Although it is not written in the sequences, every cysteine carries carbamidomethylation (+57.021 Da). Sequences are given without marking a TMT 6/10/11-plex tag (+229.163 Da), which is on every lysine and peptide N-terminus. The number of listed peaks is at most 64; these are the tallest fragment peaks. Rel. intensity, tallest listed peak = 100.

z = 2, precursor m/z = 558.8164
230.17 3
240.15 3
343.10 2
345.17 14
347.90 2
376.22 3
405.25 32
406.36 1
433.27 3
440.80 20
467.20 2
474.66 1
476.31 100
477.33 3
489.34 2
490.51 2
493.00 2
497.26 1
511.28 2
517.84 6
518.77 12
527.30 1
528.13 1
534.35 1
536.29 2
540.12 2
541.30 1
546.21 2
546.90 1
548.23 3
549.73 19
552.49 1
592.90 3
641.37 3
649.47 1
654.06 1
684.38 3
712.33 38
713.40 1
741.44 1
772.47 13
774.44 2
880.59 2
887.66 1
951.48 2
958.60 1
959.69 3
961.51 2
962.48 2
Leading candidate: AAPATAPAAF (confidence 90%)
Molecular formula: C49[13C]4H82N11[15N]O14; Monoisotopic mass: 1115.6178 Da; Precursor mass error: +0.4 ppm; Cleavages seen: 3 of 9; From protein: peptidylprolyl isomerase (PAPYR_3419, A0ABQ8UMI2); Position in protein: 884-893; Organism: Paratrimastix pyriformis; Observed mass: 1115.618 Da; Peptide ends: one end was not made by the enzyme
Peak annotations: 405.25 y4; 476.31 y5; 641.37 b5; 712.33 b6; 880.59 b8; 684.38 a6; 549.73 precursor-H2O^2; 406.36 y4 isotope; 477.33 y5 isotope; 713.40 b6 isotope

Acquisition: organism=Paratrimastix pyriformis. Conditions of this sample: material: cells; tmt channels: differential centrifugation subcellular fractions (LOPIT). Cleaved with trypsin. MS/MS on Orbitrap Fusion, fragmentation by CID. Fragment masses are of low resolution, good to about 0.5 m/z.